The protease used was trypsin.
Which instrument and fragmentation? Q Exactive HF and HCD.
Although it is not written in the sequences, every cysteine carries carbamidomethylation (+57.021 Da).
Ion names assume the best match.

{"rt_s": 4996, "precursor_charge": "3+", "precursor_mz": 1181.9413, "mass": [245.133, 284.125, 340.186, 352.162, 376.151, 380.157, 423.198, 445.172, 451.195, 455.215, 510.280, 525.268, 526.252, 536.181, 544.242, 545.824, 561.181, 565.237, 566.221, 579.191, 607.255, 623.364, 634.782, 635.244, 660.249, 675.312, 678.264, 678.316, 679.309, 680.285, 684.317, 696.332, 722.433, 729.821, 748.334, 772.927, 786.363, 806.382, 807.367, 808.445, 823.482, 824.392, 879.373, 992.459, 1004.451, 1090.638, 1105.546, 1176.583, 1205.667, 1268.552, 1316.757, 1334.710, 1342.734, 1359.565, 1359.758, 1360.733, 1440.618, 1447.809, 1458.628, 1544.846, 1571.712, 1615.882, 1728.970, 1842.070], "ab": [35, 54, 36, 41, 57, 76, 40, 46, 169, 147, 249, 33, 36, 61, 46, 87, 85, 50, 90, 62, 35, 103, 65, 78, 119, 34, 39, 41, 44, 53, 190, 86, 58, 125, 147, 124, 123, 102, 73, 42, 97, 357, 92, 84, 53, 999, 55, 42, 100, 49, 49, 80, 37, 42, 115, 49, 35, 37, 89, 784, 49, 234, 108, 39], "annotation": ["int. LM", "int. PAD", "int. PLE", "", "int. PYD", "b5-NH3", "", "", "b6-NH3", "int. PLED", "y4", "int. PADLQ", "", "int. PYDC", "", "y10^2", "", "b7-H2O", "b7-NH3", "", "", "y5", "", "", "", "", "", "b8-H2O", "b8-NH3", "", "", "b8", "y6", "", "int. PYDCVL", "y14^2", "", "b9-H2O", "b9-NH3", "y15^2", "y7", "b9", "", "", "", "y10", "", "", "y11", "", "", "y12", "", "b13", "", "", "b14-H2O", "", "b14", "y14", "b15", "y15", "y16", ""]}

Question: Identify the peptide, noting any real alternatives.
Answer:
1. QGGGPADLQPYDCVLMLLAPLEDPGLTVLPTHR (confidence 99%)

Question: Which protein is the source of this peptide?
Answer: DUF1015 domain-containing protein (NITINOP_3382, A0A0S4KVC5), residues 236 to 268.

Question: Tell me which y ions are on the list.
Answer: y4, y5, y6, y7, y10, y11, y12, y14, y15 and y16.

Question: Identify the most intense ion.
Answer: The signal at m/z 1090.638 corresponds to y10, namely the last 10 residues (PGLTVLPTHR), charge 1+.

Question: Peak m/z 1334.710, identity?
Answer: m/z: 1334.710 | Ion: y12 | Description: the last 12 residues (EDPGLTVLPTHR), charge 1+